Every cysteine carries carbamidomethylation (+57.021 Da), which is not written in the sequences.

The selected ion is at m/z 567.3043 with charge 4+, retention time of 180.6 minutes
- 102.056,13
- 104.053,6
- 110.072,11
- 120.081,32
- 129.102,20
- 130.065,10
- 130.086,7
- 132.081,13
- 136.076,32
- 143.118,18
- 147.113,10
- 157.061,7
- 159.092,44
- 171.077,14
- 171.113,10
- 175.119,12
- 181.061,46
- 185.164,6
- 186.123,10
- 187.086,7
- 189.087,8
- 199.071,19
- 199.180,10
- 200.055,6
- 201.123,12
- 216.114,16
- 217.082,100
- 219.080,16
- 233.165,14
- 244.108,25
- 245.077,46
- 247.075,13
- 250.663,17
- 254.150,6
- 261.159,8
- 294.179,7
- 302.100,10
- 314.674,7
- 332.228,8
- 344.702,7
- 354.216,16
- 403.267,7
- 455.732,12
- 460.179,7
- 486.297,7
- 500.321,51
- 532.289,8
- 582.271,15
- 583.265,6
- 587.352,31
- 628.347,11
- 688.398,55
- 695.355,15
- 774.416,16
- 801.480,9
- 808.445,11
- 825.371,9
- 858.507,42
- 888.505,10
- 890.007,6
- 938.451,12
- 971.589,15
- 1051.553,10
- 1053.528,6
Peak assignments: y1 +K 147.113 | y3 +GK 332.228 | y4 +A 403.267 | y5 +P 500.321 | y5²⁺ 250.663 | y6 +S 587.352 | y6²⁺ 294.179 | y7 +T 688.398 | y7²⁺ 344.702 | y8 +I 801.480 | y9 +G 858.507 | y10 +L 971.589 | y10²⁺ 486.297 | y17²⁺ 890.007 | b2 +DE 245.077 | b3 +G 302.100 | y1-H2O 129.102 | y1-NH3 130.086 | b20-H2O²⁺ 1051.553 | a2 217.082 | int(LG-CO) 143.118 | int(TS-H2O) 171.077 | int(LG) 171.113 | int(GK) 186.123 | int(TS) 189.087 | int(GW-CO) 216.114 | int(GW) 244.108 | int(PAGK) 354.216 | imm(E) 102.056 | imm(M) 104.053 | imm(H) 110.072 | imm(W) 159.092
Candidates, best first: {"DEGWLAEHMLILGITSPAGKK": "confident"}
Modifications: none
Calculated monoisotopic mass: 2265.1827 Da
Precursor mass error: +2.4 ppm
Source protein: Phosphoenolpyruvate carboxykinase [GTP], mitochondrial (PCK2, Q16822)
Measured neutral mass: 2265.188 Da

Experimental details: The sample comes from Homo sapiens. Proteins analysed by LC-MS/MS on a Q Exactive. The protease used was trypsin. Precursor fragmentation: HCD.